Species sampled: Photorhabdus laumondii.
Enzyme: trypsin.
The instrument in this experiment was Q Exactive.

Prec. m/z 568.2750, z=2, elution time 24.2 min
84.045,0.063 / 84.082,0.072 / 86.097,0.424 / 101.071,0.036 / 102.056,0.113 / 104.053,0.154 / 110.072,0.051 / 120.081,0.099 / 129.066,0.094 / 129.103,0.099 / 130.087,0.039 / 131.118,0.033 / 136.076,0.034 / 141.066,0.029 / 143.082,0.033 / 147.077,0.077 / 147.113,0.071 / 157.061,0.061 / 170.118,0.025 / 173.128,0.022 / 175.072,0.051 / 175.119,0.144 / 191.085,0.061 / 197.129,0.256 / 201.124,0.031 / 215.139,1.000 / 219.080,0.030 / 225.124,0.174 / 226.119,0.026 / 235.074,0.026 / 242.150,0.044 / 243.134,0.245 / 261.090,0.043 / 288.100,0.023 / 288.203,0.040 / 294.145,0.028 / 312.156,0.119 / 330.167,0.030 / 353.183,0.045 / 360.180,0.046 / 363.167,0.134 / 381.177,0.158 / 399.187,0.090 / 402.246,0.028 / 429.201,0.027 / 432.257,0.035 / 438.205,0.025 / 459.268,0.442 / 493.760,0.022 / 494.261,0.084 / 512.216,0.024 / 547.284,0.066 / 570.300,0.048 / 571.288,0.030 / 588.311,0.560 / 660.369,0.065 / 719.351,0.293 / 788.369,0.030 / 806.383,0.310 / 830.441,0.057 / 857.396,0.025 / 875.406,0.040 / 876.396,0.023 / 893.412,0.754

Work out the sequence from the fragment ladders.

Precursor neutral mass is 1134.535 Da (m/z 568.2750, charge state 2+).

y ions in order from the C-terminus, measured from water plus a proton (19.018):
y1 175.119: +156.101 = R
y2 288.203: +113.084 = L/I
y3 402.246: +114.043 = N
y4 459.268: +57.022 = G
y5 588.311: +129.043 = E
y6 719.351: +131.040 = M
y7 806.383: +87.032 = S
y8 893.412: +87.029 = S
Mass difference, last y ion to MH+: 242.13 = a gap (could be E + L/I, or K + N, in either order)

Beginning at a proton (1.007), read the b ions from the N-terminus:
b2 243.134: +242.127 = a gap (could be E + L/I, or K + N, in either order)
b3 330.167: +87.033 = S

Reading, N- to C-terminus: [242.127]SSMEGNLR (unresolved stretches are given as masses). L = Leu or Ile.

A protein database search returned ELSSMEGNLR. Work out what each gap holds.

EL accounts for the 242.127 gap (calc. 242.127).
Its calculated mass is 1134.534 Da, and the precursor gives 1134.535.

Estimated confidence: 99%
Interpreted peaks: 175.12: y1 | 288.20: y2 | 402.25: y3 | 459.27: y4 | 588.31: y5 | 719.35: y6 | 360.18: y6^2 | 806.38: y7 | 893.41: y8 | 243.13: b2 | 330.17: b3 | 570.30: y5-H2O | 571.29: y5-NH3 | 788.37: y7-H2O | 875.41: y8-H2O | 876.40: y8-NH3 | 438.21: y8-H2O^2 | 225.12: b2-H2O | 312.16: b3-H2O | 399.19: b4-H2O | 102.06: a1 | 215.14: a2 | 147.08: internal SS-CO | 157.06: internal SS-H2O | 173.13: internal LS-CO | 175.07: internal SS | 191.09: internal SM-CO | 201.12: internal LS | 219.08: internal SM | 261.09: internal ME | 84.05: imm E-H2O | 86.10: imm L/I | 104.05: imm M